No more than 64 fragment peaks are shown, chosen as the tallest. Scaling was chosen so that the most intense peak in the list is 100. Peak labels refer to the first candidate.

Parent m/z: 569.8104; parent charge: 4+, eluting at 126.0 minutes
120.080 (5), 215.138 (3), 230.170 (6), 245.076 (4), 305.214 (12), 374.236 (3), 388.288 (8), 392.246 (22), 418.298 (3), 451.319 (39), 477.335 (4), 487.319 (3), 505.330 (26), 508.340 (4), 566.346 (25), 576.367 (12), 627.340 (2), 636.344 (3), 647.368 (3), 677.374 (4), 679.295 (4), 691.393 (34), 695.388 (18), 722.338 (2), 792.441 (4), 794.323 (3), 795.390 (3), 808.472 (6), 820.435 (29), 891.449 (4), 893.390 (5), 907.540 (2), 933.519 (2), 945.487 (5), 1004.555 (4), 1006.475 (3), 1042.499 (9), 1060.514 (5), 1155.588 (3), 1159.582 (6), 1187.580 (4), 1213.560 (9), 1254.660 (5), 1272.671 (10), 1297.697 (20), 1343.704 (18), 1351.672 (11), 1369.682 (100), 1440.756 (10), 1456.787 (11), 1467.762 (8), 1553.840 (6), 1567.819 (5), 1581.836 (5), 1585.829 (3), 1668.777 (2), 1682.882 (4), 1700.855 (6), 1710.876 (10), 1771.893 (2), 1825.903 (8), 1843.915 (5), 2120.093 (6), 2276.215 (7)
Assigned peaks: [(451.319, "y1"), (566.346, "y2"), (695.388, "y3"), (808.472, "y4"), (907.540, "y5"), (1060.514, "y6"), (1159.582, "y7"), (1272.671, "y8"), (1343.704, "y9"), (1456.787, "y10"), (1585.829, "y11"), (1700.855, "y12"), (1771.893, "y13"), (392.246, "b1"), (505.330, "b2"), (576.367, "b3"), (691.393, "b4"), (820.435, "b5"), (933.519, "b6"), (1004.555, "b7"), (1369.682, "b10"), (1581.836, "b12"), (1710.876, "b13"), (1825.903, "b14"), (677.374, "y3-H2O"), (1042.499, "y6-H2O"), (1254.660, "y8-H2O"), (1567.819, "y11-H2O"), (487.319, "b2-H2O"), (1351.672, "b10-H2O"), (477.335, "a2"), (792.441, "a5"), (1553.840, "a12"), (1682.882, "a13"), (2276.215, "precursor"), (245.076, "int. DE"), (305.214, "cleaved tag")]
Possible identities:
#1 (+304.21)-SLADELALVDVLEDK(+304.21) + a calcium ion in place of two protons (+37.947 Da) (site open) | 0.90
Species: Mus musculus
Precursor neutral mass: 2275.212 Da

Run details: Source organism: Mus musculus. Recorded for this sample: material: chondrocytes; extract: total protein (unenriched); fraction: 10. Digestion enzyme: trypsin. The peptides were measured on Orbitrap Fusion Lumos.